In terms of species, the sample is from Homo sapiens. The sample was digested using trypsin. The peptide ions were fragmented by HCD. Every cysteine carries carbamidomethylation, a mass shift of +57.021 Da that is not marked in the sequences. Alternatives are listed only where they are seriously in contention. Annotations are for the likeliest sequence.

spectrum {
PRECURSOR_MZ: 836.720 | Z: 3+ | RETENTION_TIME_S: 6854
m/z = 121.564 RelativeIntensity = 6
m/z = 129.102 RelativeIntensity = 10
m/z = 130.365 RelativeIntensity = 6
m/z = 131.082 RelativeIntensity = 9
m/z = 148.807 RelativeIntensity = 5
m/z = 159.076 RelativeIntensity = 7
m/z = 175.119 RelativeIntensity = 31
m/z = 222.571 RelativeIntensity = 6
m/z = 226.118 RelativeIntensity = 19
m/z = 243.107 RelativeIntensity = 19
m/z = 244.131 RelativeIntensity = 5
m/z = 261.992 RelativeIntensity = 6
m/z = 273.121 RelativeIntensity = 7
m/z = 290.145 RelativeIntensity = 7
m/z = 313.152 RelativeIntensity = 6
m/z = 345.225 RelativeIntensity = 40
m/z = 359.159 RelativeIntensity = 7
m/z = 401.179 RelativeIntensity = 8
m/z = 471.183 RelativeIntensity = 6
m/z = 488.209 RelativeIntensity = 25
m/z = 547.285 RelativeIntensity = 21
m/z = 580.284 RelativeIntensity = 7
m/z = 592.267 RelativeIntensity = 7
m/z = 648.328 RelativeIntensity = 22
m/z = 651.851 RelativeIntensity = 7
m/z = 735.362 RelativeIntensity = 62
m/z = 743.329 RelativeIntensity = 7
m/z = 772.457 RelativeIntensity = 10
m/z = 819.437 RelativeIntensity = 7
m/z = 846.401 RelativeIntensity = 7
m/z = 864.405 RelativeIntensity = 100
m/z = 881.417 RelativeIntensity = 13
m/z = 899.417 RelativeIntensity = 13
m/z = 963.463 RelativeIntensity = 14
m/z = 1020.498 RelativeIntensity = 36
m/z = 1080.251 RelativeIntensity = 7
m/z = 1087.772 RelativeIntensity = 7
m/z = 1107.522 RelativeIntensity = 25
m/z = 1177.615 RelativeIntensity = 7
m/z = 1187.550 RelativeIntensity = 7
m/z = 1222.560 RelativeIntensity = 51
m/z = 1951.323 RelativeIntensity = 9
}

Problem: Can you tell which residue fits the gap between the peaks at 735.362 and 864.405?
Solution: Gap of 129.043 observed, consistent with residue mass 129.043 for glutamate (E).

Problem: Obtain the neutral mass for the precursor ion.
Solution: 2507.138 Da, found by subtracting 1.00728 from the m/z and multiplying the difference by 3.

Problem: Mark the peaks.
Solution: 175.119 = y1, 345.225 = y3, 547.285 = y5, 648.328 = y6, 735.362 = y7, 864.405 = y8, 963.463 = y9, 1020.498 = y10, 1107.522 = y11, 1222.560 = y12, 159.076 = b2, 273.121 = b3, 401.179 = b4, 488.209 = b5, 899.417 = b9, 1187.550 = b13, 846.401 = y8-H2O, 471.183 = b5-NH3, 881.417 = b9-H2O, 131.082 = a2, 226.118 = int PQ, 243.107 = int NQ, 244.131 = int SVG, 313.152 = int QSP, 359.159 = int SGVD

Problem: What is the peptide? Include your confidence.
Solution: SANQSPQSVGSSGVDSGVESTSDGLR, probability 0.99